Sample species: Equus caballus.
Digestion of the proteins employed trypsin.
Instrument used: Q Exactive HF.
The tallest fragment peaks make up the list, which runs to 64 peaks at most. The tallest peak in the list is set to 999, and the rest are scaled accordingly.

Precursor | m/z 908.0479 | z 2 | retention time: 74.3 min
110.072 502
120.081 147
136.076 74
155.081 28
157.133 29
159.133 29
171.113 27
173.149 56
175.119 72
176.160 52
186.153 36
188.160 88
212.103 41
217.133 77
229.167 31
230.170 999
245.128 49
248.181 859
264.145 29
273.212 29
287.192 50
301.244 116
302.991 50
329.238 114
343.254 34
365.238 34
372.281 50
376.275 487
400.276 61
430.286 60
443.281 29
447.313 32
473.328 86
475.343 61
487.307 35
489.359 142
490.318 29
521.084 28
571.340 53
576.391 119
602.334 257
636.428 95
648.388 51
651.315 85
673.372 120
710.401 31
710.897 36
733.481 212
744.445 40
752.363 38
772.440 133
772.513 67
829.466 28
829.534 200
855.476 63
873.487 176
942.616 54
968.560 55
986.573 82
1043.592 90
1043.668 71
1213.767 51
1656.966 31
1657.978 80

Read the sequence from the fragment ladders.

With a charge of 2+, the precursor at m/z 908.0479 amounts to 1814.081 Da as a neutral molecule.

y ladder as read from the C-terminus, with water plus a proton (19.018) as the base:
y1 376.275: +357.257 = K(+229.16)
y2 475.343: +99.068 = V
y3 576.391: +101.048 = T
y5 772.513: +196.122 = a gap that could be P + V
y6 829.534: +57.021 = G
y7 942.616: +113.082 = L/I
y8 1043.668: +101.052 = T
y10 1213.767: +170.099 = a gap that could be A + V, or G + L/I
MH+ minus the last y ion: 601.32 = perhaps W + W, after taking off the terminal +229.16

Start at 1.007 (a proton) and follow the b series from the N-terminus:
b1 287.192: +286.185 = G with the terminal +229.16
b2 400.276: +113.084 = L/I
b3 487.307: +87.031 = S
b4 602.334: +115.027 = D
b5 673.372: +71.038 = A
b6 772.440: +99.068 = V
b7 873.487: +101.047 = T
b8 986.573: +113.086 = L/I
b9 1043.592: +57.019 = G

Reading, N- to C-terminus: [+229.1629]-GLSDAVTLG[196.122 Da]TVK[+229.1629] (unresolved stretches are given as masses). Read L as L or I.

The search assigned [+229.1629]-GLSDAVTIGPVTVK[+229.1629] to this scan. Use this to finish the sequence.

PV weighs 196.121, for the gap of 196.122.
Its calculated mass is 1814.092 Da, and the precursor gives 1814.081.

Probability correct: 99%
Fragment matches:
  376.275 y1
  475.343 y2
  576.391 y3
  772.513 y5
  829.534 y6
  942.616 y7
  1043.668 y8
  1213.767 y10
  287.192 b1
  400.276 b2
  487.307 b3
  602.334 b4
  673.372 b5
  772.440 b6
  873.487 b7
  986.573 b8
  1043.592 b9
  855.476 b7-H2O
  968.560 b8-H2O
  372.281 a2
  744.445 a6
  230.170 intact tag